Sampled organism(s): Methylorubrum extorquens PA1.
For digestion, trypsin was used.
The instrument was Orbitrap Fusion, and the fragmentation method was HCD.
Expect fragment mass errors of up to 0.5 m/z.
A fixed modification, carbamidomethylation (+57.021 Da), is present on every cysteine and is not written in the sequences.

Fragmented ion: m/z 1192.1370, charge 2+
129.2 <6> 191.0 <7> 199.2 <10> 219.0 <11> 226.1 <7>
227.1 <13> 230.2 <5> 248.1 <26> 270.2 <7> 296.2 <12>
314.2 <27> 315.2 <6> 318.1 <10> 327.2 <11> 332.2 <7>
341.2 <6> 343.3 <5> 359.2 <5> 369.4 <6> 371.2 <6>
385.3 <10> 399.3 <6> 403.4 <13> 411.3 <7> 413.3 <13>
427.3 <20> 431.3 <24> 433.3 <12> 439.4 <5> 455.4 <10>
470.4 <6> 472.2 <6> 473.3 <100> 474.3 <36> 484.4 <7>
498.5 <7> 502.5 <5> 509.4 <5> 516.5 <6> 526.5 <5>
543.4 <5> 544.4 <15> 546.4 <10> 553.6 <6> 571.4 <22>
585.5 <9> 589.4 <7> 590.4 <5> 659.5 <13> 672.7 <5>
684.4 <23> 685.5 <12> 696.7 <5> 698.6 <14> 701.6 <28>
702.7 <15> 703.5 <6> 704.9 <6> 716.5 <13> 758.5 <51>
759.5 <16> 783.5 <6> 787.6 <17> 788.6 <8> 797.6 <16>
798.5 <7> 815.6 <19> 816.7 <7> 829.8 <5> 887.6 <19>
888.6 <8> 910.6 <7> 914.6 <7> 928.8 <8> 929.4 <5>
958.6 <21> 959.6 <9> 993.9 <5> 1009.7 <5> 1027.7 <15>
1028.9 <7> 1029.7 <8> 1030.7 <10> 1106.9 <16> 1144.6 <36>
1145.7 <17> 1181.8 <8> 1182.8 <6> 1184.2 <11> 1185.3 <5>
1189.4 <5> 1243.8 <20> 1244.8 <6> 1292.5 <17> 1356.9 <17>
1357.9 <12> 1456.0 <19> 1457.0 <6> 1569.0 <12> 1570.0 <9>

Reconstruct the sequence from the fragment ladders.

Neutral mass 2382.259 Da (precursor m/z 1192.1370, 2+).

Beginning at water plus a proton (19.018), read the y ions from the C-terminus:
y2 248.1: +229.1 = a gap that fits D + N, or K/Q + T (order open)
y4 473.3: +225.2 = a gap that fits K/Q + P (order open)
y6 701.6: +228.3 = a gap that fits D + L/I, or E + V, or M + P, or N + N (order open)
y7 758.5: +56.9 = G
y8 887.6: +129.1 = E
y9 958.6: +71.0 = A
y10 1029.7: +71.1 = A
y11 1144.6: +114.9 = D
y12 1243.8: +99.2 = V
y13 1356.9: +113.1 = L/I
y14 1456.0: +99.1 = V
y15 1569.0: +113.0 = L/I
Spacing between the final y ion and MH+: 814.3 = an unread stretch

We read the b series from the N-terminus, starting from a proton (1.007):
b2 227.1: +226.1 = a gap that fits E + P, or L/I + L/I (order open)
b3 314.2: +87.1 = S
b5 544.4: +230.2 = a gap that fits D + D, or E + T, or M + V (order open)
b6 659.5: +115.1 = D
b7 716.5: +57.0 = G
b8 815.6: +99.1 = V
b9 928.8: +113.2 = L/I
b10 1027.7: +98.9 = V

Putting the steps together: <gap 226.1>S<gap 230.2>DGVLVLVDAAEG<gap 228.3><gap 225.2><gap 229.1>. This is not a full sequence. L stands for leucine or isoleucine, which have the same mass.

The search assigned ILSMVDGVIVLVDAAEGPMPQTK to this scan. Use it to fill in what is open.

IL accounts for the 226.1 gap (calc. 226.168).
MV accounts for the 230.2 gap (calc. 230.109).
PM accounts for the 228.3 gap (calc. 228.093).
PQ accounts for the 225.2 gap (calc. 225.111).
TK accounts for the 229.1 gap (calc. 229.143).
The peptide's calculated mass is 2382.254 Da.

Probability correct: 0.99
Identified fragments: 248.1 -> y2 | 473.3 -> y4 | 701.6 -> y6 | 758.5 -> y7 | 887.6 -> y8 | 958.6 -> y9 | 1029.7 -> y10 | 1144.6 -> y11 | 1243.8 -> y12 | 1356.9 -> y13 | 1456.0 -> y14 | 1569.0 -> y15 | 227.1 -> b2 | 314.2 -> b3 | 544.4 -> b5 | 659.5 -> b6 | 716.5 -> b7 | 815.6 -> b8 | 928.8 -> b9 | 1027.7 -> b10 | 129.2 -> y1-H2O | 230.2 -> y2-H2O | 455.4 -> y4-H2O | 684.4 -> y6-NH3 | 296.2 -> b3-H2O | 427.3 -> b4-H2O | 526.5 -> b5-H2O | 698.6 -> b7-H2O | 797.6 -> b8-H2O | 910.6 -> b9-H2O | 1009.7 -> b10-H2O | 199.2 -> a2 | 516.5 -> a5 | 787.6 -> a8 | 474.3 -> y4 isotope | 685.5 -> y6-NH3 isotope | 702.7 -> y6 isotope | 759.5 -> y7 isotope | 798.5 -> b8-H2O isotope | 816.7 -> b8 isotope | 888.6 -> y8 isotope | 959.6 -> y9 isotope | 1028.9 -> b10 isotope | 1145.7 -> y11 isotope | 1244.8 -> y12 isotope | 1357.9 -> y13 isotope | 1457.0 -> y14 isotope | 1570.0 -> y15 isotope